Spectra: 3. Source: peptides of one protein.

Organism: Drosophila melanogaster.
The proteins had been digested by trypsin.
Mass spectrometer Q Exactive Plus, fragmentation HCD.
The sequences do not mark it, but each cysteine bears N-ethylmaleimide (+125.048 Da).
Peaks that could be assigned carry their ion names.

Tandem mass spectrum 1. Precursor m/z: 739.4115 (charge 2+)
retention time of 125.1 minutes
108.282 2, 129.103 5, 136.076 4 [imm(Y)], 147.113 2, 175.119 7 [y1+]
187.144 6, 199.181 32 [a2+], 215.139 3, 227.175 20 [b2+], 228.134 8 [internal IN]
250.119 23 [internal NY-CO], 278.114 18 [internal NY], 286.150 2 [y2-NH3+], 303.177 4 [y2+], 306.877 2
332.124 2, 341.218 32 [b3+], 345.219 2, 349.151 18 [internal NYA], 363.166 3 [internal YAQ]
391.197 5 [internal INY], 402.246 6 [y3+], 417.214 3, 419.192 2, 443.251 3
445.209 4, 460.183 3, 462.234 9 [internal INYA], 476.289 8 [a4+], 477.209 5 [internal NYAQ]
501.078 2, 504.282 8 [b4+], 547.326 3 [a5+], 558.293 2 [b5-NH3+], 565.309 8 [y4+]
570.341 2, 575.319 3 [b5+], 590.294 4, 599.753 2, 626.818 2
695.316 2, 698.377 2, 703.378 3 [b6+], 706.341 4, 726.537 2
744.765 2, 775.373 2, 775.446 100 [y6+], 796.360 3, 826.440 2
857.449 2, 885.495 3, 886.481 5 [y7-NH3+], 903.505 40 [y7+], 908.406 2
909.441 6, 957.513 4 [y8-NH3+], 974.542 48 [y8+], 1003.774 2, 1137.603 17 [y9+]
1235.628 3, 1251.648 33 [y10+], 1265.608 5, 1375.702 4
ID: IINYAQPIYVQR - high
Another precursor seems to contribute: TIGEGLLTYNNER [z=2] - 215.139 -> b2+ | 695.316 -> y5+ | 796.360 -> y6+ | 909.441 -> y7+ | 1265.608 -> y11+

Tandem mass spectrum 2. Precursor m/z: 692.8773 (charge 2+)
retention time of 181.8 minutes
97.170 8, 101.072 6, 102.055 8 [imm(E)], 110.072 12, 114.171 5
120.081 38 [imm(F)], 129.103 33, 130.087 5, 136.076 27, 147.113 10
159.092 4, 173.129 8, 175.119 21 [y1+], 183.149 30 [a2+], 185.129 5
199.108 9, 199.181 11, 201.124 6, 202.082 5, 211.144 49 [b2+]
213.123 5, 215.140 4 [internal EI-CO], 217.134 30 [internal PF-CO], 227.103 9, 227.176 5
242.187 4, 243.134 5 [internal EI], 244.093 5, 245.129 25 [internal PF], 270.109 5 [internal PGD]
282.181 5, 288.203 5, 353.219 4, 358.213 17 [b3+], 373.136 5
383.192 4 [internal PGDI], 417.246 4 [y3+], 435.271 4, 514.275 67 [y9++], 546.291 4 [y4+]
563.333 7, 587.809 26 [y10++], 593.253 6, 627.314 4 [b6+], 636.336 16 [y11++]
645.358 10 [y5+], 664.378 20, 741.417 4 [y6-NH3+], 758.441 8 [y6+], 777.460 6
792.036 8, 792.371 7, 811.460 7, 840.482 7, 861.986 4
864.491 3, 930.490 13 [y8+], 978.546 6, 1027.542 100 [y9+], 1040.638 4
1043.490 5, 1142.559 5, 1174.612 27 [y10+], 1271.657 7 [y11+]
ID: IPFPGDIVEIER - high

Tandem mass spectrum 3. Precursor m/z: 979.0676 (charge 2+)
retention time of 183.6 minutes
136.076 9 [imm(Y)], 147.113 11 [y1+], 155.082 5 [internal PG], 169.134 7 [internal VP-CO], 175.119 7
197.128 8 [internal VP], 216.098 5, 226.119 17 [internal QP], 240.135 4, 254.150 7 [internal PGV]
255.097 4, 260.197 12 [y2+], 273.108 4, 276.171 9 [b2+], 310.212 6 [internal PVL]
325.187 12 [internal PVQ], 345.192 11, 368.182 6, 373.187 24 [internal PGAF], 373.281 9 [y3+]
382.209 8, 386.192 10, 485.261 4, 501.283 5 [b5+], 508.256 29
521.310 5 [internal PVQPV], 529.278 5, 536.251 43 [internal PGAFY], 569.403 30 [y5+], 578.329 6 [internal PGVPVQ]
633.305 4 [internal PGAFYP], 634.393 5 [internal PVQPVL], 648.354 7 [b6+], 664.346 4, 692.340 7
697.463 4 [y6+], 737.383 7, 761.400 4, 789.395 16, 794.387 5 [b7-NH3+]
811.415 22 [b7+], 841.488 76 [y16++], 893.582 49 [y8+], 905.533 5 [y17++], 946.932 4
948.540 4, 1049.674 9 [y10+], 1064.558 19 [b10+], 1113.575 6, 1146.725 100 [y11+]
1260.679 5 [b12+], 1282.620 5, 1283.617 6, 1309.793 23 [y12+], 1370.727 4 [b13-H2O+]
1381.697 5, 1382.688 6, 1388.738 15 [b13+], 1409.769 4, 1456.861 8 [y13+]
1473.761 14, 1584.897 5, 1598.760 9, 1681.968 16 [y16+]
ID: FKPGAFYPGVPVQPVLLK - high

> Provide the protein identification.
Lysophosphatidylcholine acyltransferase (LPCAT, Q0KHU5).

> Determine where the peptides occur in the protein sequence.
IINYAQPIYVQR (190-201), FKPGAFYPGVPVQPVLLK (244-261), IPFPGDIVEIER (349-360).

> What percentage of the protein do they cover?
Residue count: 42 covered of 533 total (8%).